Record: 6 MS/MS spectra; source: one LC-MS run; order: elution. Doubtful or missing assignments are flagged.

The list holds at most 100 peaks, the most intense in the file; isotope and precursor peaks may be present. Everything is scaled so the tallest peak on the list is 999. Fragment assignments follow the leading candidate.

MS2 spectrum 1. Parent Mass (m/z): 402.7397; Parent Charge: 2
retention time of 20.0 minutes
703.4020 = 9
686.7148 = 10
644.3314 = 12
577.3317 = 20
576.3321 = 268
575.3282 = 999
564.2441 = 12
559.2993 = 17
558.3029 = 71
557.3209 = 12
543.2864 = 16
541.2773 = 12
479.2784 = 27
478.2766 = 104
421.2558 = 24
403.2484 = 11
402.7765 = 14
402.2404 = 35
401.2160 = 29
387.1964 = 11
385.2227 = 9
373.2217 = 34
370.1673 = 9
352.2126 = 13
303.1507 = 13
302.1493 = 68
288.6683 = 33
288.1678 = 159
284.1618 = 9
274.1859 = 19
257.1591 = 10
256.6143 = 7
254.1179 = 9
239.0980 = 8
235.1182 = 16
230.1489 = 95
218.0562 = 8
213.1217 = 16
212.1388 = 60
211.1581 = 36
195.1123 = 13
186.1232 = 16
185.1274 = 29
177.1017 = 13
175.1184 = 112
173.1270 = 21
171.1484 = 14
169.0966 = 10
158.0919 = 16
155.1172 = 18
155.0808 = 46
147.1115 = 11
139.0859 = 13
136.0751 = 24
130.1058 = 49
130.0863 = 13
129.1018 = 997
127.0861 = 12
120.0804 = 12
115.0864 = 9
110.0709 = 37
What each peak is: no ion series assigned
Best candidate: not identified

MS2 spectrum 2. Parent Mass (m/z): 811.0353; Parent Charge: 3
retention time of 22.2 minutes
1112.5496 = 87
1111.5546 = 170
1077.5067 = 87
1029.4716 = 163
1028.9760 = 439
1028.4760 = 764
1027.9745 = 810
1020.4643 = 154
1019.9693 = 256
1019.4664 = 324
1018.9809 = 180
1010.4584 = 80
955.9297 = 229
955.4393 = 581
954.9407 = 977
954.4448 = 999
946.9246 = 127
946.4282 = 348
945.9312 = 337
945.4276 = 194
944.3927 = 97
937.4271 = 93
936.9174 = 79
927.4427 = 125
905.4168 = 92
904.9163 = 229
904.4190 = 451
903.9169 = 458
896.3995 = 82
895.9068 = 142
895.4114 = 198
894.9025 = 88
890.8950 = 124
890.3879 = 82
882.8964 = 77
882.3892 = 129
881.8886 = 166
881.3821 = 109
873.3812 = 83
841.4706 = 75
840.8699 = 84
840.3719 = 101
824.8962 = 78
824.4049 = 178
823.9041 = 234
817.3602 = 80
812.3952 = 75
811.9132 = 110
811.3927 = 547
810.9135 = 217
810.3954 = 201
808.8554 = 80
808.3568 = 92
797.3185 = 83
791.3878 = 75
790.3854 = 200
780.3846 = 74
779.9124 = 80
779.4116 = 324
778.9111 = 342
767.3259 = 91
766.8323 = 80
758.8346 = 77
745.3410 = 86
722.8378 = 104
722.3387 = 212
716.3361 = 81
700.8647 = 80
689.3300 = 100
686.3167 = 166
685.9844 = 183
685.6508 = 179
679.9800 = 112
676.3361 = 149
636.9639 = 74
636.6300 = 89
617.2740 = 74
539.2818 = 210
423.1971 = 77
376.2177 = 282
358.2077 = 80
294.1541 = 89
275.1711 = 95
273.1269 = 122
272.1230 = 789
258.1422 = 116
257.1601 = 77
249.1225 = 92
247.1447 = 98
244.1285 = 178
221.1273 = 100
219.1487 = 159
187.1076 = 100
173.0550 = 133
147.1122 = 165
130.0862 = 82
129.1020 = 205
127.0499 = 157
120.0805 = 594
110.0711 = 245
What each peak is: no ion series assigned
Best candidate: unassigned

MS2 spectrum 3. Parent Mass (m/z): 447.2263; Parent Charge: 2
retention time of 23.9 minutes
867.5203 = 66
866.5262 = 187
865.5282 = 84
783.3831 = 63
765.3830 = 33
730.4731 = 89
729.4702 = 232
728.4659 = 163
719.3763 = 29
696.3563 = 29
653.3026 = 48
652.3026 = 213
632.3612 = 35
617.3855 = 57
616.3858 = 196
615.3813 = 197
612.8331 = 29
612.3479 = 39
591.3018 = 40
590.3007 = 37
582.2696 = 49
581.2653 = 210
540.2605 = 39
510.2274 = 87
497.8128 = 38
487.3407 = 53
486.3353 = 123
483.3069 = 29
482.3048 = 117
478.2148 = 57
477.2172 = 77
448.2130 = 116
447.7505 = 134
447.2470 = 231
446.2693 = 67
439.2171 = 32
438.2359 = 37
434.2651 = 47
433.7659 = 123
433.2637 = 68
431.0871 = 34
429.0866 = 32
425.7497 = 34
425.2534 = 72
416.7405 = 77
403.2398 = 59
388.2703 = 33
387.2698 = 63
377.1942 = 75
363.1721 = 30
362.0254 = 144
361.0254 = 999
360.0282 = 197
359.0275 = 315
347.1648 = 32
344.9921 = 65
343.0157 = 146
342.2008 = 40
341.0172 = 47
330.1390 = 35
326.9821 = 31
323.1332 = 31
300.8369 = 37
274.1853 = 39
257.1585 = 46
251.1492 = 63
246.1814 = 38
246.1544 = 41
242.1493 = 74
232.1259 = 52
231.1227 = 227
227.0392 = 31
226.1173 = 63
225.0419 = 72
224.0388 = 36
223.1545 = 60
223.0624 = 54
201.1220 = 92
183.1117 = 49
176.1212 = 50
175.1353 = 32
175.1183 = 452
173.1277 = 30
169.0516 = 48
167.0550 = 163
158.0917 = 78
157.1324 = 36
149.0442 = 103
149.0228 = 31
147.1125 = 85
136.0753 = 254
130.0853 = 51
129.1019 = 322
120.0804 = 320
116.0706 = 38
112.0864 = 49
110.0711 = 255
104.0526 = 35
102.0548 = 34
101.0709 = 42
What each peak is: 101.07: a2+, 112.09: R-NH3 immonium, 136.08: Y immonium, 158.09: y1-NH3+, 175.12: y1+, 176.12: y1+ isotope, 242.15: b3+, 330.14: y3-NH3+, 347.16: y3+, 510.23: y4+, 581.27: y5+, 582.27: y5+ isotope, 652.30: y6+, 653.30: y6+ isotope, 765.38: y7+
Best candidate: GALAAYGDR
Match probability: 90%
Further peaks fit a co-eluting peptide: INDKHIEVIVR/3 at m/z 445.93, with 274.19: y2+, 387.27: y3+, 486.34: y4+, 615.38: y5+, 728.47: y6+

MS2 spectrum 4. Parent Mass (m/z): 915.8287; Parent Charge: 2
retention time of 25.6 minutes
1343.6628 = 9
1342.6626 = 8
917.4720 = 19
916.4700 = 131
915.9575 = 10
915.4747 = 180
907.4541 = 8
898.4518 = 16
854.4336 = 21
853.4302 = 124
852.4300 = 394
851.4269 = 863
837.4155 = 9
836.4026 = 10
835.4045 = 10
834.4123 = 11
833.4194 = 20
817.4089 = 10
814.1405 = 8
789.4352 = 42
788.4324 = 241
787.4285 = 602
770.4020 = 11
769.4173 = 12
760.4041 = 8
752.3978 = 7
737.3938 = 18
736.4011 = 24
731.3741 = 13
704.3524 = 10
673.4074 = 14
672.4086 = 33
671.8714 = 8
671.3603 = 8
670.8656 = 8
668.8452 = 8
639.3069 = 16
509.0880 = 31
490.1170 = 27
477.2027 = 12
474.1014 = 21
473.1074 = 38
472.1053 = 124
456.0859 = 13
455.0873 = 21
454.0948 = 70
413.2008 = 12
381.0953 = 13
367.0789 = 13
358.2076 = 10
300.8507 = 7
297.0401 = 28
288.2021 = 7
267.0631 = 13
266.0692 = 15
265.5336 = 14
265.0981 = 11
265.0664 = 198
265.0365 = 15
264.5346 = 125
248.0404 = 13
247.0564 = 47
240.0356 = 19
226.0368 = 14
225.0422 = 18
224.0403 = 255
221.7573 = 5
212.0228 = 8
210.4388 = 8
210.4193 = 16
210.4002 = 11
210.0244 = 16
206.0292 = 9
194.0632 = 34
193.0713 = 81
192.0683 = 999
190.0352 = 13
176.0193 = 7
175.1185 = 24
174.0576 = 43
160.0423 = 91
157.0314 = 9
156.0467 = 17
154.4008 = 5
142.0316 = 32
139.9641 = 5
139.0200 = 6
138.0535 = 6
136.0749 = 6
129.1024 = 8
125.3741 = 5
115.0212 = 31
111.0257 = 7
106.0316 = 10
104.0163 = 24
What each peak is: no ion series assigned
Best candidate: unknown

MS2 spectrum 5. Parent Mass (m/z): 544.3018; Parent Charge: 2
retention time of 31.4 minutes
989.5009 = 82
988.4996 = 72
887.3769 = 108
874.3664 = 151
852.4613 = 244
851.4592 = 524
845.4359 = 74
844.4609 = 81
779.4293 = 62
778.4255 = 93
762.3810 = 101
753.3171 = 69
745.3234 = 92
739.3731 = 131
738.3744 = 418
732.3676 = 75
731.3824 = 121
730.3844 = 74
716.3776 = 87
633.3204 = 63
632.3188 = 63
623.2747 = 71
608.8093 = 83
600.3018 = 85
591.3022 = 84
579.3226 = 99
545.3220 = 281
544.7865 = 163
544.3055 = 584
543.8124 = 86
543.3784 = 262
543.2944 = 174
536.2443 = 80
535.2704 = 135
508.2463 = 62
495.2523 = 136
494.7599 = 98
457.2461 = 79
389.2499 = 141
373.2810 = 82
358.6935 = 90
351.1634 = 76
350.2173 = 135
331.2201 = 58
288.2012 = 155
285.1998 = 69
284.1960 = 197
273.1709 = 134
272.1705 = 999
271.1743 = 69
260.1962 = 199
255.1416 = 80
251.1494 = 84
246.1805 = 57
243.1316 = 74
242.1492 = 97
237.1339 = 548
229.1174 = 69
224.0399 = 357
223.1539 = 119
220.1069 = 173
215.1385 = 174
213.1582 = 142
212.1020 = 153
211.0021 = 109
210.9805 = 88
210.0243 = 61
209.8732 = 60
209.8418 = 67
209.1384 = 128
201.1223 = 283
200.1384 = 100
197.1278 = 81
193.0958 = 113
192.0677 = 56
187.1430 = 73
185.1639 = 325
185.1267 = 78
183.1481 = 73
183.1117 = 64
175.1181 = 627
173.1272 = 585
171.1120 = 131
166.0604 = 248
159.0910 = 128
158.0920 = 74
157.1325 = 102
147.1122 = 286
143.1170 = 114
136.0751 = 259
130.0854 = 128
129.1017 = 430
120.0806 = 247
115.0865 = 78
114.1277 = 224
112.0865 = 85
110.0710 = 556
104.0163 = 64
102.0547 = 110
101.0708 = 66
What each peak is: 110.07: H immonium, 112.09: R-NH3 immonium, 120.08: F immonium, 158.09: y1-NH3+, 175.12: y1+, 209.14: a2+, 237.13: b2+, 271.17: y2-NH3+, 288.20: y2+, 350.22: b3+, 389.25: y3+, 457.25: b8++, 494.76: y8++, 591.30: y5+, 738.37: y6+, 739.37: y6+ isotope, 851.46: y7+, 852.46: y7+ isotope
Best candidate: VHIFSDTLR
Match probability: 90%

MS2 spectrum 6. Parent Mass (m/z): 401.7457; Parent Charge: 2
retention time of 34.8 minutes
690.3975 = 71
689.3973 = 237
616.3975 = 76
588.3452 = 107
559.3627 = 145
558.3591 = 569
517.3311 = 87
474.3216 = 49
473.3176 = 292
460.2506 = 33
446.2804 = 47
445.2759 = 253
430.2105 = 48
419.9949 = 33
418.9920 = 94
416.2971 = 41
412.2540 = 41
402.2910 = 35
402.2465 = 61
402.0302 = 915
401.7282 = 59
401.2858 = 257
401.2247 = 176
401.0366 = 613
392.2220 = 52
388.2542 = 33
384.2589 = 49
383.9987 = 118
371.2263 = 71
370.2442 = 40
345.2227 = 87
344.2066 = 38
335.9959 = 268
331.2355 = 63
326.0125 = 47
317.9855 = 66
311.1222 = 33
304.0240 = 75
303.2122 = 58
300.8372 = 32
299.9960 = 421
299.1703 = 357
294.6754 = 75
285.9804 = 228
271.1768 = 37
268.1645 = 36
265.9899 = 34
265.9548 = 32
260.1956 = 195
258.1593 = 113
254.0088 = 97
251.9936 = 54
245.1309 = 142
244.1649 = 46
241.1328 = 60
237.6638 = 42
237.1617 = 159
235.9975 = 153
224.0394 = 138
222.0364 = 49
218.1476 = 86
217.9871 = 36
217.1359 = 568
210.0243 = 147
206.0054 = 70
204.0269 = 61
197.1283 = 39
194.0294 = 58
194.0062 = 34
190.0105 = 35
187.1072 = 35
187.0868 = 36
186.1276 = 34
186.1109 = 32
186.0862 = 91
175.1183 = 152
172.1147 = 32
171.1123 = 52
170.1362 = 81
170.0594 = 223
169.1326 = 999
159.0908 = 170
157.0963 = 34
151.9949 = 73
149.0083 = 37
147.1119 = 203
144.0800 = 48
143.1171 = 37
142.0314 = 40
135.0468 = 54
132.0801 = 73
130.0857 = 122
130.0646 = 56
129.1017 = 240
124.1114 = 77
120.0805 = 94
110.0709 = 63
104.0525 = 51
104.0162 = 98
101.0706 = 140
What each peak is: 101.07: Q immonium, 104.05: M immonium, 129.10: y1-H2O+, 130.09: y1-NH3+, 147.11: y1+, 217.14: a2+, 245.13: b2+, 260.20: y2+, 299.17: int LGQ, 370.24: y3-H2O+, 371.23: y3-NH3+, 388.25: y3+, 412.25: int LGQL, 430.21: int MLGQ, 445.28: y4+, 446.28: y4+ isotope, 558.36: y5+, 559.36: y5+ isotope, 689.40: y6+, 690.40: y6+ isotope
Best candidate: LMLGQLK
Match probability: 98%

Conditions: Peptides were generated by digestion with trypsin. For these measurements the instrument was Q Exactive HF.